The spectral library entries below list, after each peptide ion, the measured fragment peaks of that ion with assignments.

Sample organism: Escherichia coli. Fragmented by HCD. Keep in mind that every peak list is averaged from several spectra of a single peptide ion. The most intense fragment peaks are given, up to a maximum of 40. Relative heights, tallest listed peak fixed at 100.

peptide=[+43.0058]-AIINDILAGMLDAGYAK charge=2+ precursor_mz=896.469
129.103	18	y1-H2O
147.113	28	y1
169.134	45	?
171.113	52	?
183.149	33	?
186.088	19	?
197.129	32	?
211.144	25	?
228.134	76	b2
242.150	45	int LAG
243.109	24	?
311.171	50	?
339.202	100	?
341.218	38	b3
343.161	41	int IND
356.193	46	?
410.240	20	?
436.219	41	?
438.234	22	y4
452.286	36	?
453.245	17	?
456.244	23	int IIND
474.292	16	?
507.293	15	?
509.271	23	y5
523.323	51	?
535.286	25	?
552.313	16	?
570.287	30	b5
636.406	18	?
830.496	18	?
925.443	39	y9
977.566	19	?
996.480	32	y10
1068.587	37	?
1109.562	30	y11
1255.589	16	?
1500.768	56	?
1613.850	29	?
1684.888	17	?
Estimated confidence: 99%

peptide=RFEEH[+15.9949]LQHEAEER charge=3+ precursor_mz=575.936
110.072	65	immonium H
129.102	82	?
136.075	14	?
147.113	15	?
175.119	66	y1
209.091	24	?
226.118	24	?
235.108	24	?
243.145	15	?
304.160	56	y2
306.159	52	?
348.192	13	?
372.187	18	?
385.674	31	y6(2+)
504.241	56	y4
524.233	20	?
524.749	25	?
533.264	38	?
543.310	26	?
547.261	21	b8(2+)
567.746	17	?
569.933	22	parent-H2O(3+)
570.261	100	parent-NH3(3+)
611.782	36	b9(2+)
633.282	69	y5
647.300	22	b10(2+)
667.251	22	?
703.385	25	?
711.823	29	b11(2+)
715.315	29	b5
770.341	46	y6
780.336	52	?
800.405	14	a6
802.445	19	?
828.398	22	b6
846.336	15	?
892.425	14	?
909.379	70	?
928.464	14	a7
956.457	51	b7
Estimated confidence: 99%